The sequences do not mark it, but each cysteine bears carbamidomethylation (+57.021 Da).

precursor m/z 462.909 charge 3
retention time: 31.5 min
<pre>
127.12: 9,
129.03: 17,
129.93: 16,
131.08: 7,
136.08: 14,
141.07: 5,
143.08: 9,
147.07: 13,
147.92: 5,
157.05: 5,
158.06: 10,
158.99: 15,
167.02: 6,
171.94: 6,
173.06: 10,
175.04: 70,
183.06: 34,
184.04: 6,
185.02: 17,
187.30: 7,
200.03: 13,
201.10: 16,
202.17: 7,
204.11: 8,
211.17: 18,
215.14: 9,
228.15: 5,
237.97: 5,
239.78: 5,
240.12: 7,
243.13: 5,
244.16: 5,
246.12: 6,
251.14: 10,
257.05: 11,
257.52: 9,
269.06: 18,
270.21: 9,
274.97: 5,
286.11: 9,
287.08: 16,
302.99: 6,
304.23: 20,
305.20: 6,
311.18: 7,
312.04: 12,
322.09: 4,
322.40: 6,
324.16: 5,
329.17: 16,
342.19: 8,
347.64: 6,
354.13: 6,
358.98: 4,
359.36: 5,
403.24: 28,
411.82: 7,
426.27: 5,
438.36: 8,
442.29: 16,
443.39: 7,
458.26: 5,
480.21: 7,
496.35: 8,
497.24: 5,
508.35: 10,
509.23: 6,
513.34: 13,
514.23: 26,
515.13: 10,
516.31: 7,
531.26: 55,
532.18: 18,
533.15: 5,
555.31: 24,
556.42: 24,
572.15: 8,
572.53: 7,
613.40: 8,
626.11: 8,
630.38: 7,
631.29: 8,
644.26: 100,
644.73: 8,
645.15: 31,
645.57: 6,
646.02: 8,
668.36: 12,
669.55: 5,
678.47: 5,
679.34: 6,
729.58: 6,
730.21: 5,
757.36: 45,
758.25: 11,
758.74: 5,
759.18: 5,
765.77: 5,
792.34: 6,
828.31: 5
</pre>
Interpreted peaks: 157.05 -> y1-H2O, 158.06 -> y1-NH3, 158.99 -> imm W, 175.04 -> y1, 286.11 -> b2, 287.08 -> y2-NH3, 304.23 -> y2, 403.24 -> y3, 458.26 -> y8^2, 514.23 -> y4-NH3, 515.13 -> y4-NH3 isotope, 531.26 -> y4, 532.18 -> y4 isotope, 630.38 -> y5, 644.26 -> b5, 757.36 -> b6, 758.25 -> b6 isotope
Proposed sequence: ERWGDLVQVER, very high
Mods: none; Molecular formula: C60H95N19O19; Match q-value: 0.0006; Source protein: Mediator of RNA polymerase II transcription subunit 14 (MED14, O60244); Protein's organism: Homo sapiens; Neutral mass: 1385.705 Da; Residues the ladder does not order: E1-R2, G4-D5

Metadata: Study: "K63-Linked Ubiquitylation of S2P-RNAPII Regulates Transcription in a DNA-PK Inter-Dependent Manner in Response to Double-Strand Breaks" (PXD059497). Species of origin: Homo sapiens. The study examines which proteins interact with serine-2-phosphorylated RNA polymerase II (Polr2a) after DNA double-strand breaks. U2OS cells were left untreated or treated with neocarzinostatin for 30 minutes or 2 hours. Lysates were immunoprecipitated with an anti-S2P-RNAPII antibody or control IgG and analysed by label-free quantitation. Sample details: strain: U2OS; material: cell lysate immunoprecipitate; treatment: untreated control; antibody: control IgG; extract: immunoprecipitation, on-bead digestion. Digestion protease: trypsin. Which instrument and fragmentation? Orbitrap Fusion Lumos and HCD. Fragment masses are of low resolution, good to about 0.5 m/z.